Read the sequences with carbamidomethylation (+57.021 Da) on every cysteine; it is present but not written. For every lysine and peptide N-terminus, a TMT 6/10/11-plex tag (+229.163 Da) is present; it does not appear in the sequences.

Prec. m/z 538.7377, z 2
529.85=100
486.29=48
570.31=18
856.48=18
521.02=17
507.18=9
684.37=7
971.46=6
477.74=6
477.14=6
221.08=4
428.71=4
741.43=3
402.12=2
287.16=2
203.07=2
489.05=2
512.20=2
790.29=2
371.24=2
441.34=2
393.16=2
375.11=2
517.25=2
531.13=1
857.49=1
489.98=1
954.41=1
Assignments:
- 221.08: y2
- 507.18: y5
- 287.16: b1
- 570.31: b4
- 684.37: b5
- 741.43: b6
- 856.48: b7
- 971.46: b8
- 203.07: y2-H2O
- 375.11: y4-H2O
- 489.05: y5-H2O
- 954.41: b8-NH3
- 529.85: prec-H2O++
- 857.49: b7 iso1
Suggested sequence: GPGENGDDS, probability 99%
PTMs: only the fixed ones
Calculated mass: 1075.4621 Da
Share of listed intensity explained: 65%
Bond coverage: 6 of 8
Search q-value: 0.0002
Taxon: Homo sapiens
Neutral mass: 1075.461 Da

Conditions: Sample source (organism): Homo sapiens. Sample conditions: fraction: 2. The protease used was trypsin. Instrument: Orbitrap Fusion Lumos; fragmentation: CID. Expect fragment mass errors of up to 0.5 m/z.